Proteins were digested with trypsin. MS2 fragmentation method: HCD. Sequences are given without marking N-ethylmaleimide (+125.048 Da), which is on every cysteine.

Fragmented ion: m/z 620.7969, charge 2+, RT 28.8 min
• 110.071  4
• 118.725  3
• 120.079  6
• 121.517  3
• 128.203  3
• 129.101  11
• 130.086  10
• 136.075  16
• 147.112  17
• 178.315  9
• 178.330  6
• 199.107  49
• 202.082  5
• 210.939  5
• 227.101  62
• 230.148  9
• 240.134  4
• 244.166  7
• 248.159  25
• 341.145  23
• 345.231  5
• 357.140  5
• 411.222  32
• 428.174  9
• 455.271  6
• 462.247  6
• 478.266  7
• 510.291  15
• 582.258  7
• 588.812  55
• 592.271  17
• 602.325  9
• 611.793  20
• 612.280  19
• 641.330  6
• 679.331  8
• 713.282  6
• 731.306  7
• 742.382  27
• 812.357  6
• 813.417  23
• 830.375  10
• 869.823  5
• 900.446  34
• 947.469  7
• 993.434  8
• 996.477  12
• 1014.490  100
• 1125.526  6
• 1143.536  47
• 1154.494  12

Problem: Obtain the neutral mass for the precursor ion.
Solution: 1239.579 Da, from (m/z − 1.00728) × 2.

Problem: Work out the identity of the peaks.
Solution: [(129.10, "y1-H2O"), (130.09, "y1-NH3"), (136.08, "imm. Y"), (147.11, "y1"), (199.11, "a2"), (202.08, "NS internal"), (227.10, "b2"), (230.15, "y2-H2O"), (248.16, "y2"), (341.15, "b3"), (411.22, "y3"), (428.17, "b4"), (510.29, "y4"), (582.26, "b6-H2O"), (611.79, "precursor-H2O²⁺"), (612.28, "precursor-NH3²⁺"), (641.33, "y5"), (713.28, "b7-H2O"), (731.31, "b7"), (742.38, "y6"), (812.36, "b8-H2O"), (813.42, "y7"), (830.38, "b8"), (900.45, "y8"), (993.43, "b9"), (996.48, "y9-H2O"), (1014.49, "y9"), (1125.53, "y10-H2O"), (1143.54, "y10")]

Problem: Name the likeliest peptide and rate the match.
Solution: PENSATMVYTK, high